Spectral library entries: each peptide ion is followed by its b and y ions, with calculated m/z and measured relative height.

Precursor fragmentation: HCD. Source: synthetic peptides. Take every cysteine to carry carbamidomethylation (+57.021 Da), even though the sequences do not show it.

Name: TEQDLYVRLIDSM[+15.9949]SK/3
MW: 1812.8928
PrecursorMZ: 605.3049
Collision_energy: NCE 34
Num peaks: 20
147.113 29 y1
231.098 74 b2
234.145 44 y2
359.156 6 b3
381.180 6 y3
468.212 58 y4
474.183 4 b4
483.258 11 y8(2+)
532.792 32 y9(2+)
583.239 27 y5
614.324 49 y10(2+)
670.866 48 y11(2+)
728.379 80 y12(2+)
792.409 100 y13(2+)
809.407 5 y7
856.930 17 y14(2+)
965.508 6 y8
1064.577 4 y9
1227.640 7 y10
1340.724 3 y11

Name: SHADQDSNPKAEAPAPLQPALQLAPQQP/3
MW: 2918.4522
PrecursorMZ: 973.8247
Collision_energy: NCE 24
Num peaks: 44
116.071 8 y1
225.098 4 b2
244.129 10 y2
296.135 2 b3
372.188 2 y3
411.162 3 b4
469.241 68 y4
539.221 1 b5
540.278 8 y5
576.257 1 b11(2+)
640.779 4 b12(2+)
653.362 1 y6
654.248 5 b6
676.297 5 b13(2+)
724.824 1 b14(2+)
741.280 2 b7
760.342 15 b15(2+)
781.420 2 y7
808.869 2 b16(2+)
855.323 14 b8
865.411 7 b17(2+)
929.440 38 b18(2+)
952.375 1 b9
977.966 1 b19(2+)
1013.485 5 b20(2+)
1033.076 1 y20(2+)
1062.594 9 y10
1070.027 9 b21(2+)
1080.470 1 b10
1134.056 15 b22(2+)
1151.508 1 b11
1190.598 25 b23(2+)
1226.117 100 b24(2+)
1274.643 1 b25(2+)
1280.550 3 b12
1338.672 8 b26(2+)
1348.188 1 y26(2+)
1351.587 5 b13
1400.790 3 y13
1402.702 5 b27(2+)
1519.677 6 b15
1568.880 1 y15
1729.814 1 b17
1857.873 4 b18

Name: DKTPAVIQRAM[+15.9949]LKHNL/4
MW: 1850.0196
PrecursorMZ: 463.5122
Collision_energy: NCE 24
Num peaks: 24
132.102 19 y1
173.092 3 b3(2+)
244.129 17 b2
246.145 3 y2
306.671 4 b6(2+)
345.177 14 b3
363.213 3 b7(2+)
383.204 3 y3
413.905 22 y10(3+)
442.230 10 b4
446.927 17 y11(3+)
447.583 3 b12(3+)
499.782 6 y8(2+)
502.957 63 y13(3+)
513.267 46 b5
535.968 8 b14(3+)
536.640 73 y14(3+)
563.811 71 y9(2+)
573.982 17 b15(3+)
579.338 4 y15(3+)
612.335 33 b6
620.353 100 y10(2+)
669.887 26 y11(2+)
705.406 10 y12(2+)

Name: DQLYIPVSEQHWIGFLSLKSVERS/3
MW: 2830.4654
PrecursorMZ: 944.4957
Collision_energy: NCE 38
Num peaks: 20
106.050 2 y1
244.093 100 b2
262.151 4 y2
357.177 63 b3
391.194 3 y3
490.262 3 y4
520.240 12 b4
577.294 11 y5
705.389 7 y6
818.473 3 y7
829.954 3 y14(2+)
905.505 8 y8
1002.021 6 y17(2+)
1018.589 6 y9
1100.081 25 y19(2+)
1156.624 4 y20(2+)
1165.658 3 y10
1222.679 23 y11
1335.763 15 y12
1521.842 5 y13

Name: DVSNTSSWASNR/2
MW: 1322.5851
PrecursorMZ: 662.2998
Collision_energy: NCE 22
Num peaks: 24
175.119 6 y1
215.103 53 b2
289.162 13 y2
302.135 22 b3
376.194 45 y3
416.178 11 b4
447.231 50 y4
454.715 2 y8(2+)
511.736 7 y9(2+)
517.225 47 b5
555.252 100 y10(2+)
604.257 12 b6
604.786 3 y11(2+)
633.310 40 y5
691.289 6 b7
720.342 51 y6
807.374 86 y7
877.369 7 b8
908.422 51 y8
948.406 12 b9
1022.465 30 y9
1035.438 3 b10
1109.497 63 y10
1149.481 1 b11